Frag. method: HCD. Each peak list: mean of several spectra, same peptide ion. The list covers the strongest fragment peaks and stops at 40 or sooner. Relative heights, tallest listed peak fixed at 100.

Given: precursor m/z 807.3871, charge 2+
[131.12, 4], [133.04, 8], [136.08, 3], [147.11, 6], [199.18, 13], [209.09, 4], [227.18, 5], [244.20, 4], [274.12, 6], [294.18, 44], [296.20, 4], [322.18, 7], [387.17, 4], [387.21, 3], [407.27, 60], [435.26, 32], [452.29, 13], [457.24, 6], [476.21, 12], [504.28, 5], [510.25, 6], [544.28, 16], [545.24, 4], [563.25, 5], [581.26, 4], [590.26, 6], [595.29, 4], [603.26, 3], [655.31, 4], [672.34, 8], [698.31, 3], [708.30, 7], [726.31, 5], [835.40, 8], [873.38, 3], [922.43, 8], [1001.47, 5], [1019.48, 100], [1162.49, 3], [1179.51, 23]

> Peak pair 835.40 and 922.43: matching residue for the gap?
The distance between the peaks is 87.03, which fits the residue mass of serine (S), 87.03.

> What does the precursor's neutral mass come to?
Neutral mass = 2 × (m/z − 1.00728) = 1612.760 Da.

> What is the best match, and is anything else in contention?
E(pyro)PLLC(cam)PSYQSYFK [near certain]

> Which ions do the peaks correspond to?
imm. C(cam)	133.04
imm. Y	136.08
y1	147.11
int(LL-CO)	199.18
b2	209.09
int(LL)	227.18
int(LC(cam))	274.12
y2	294.18
b3	322.18
int(LLC(cam))	387.21
a4	407.27
b4	435.26
y3	457.24
int(PSYQ)	476.21
y8 2+	510.25
y4	544.28
int(PSYQS)	563.25
y9-H2O 2+	581.26
y9 2+	590.26
b5	595.29
y5-NH3	655.31
y5	672.34
int(PSYQSY)	726.31
y6	835.40
y7	922.43
y8-H2O	1001.47
y8	1019.48
y9-NH3	1162.49
y9	1179.51

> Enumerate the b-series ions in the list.
b2, b3, b4 and b5.

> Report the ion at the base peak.
Ion y8 is the peak at m/z 1019.48: the last 8 residues (PSYQSYFK), charge 1+.

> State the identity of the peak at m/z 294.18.
The ion observed at m/z 294.18 is y2. It represents the last 2 residues (FK), charge 1+.

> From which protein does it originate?
Keratin, type I cuticular Ha1 (KRT31, Q15323), residues 96 to 108 (shared; other genes: 2).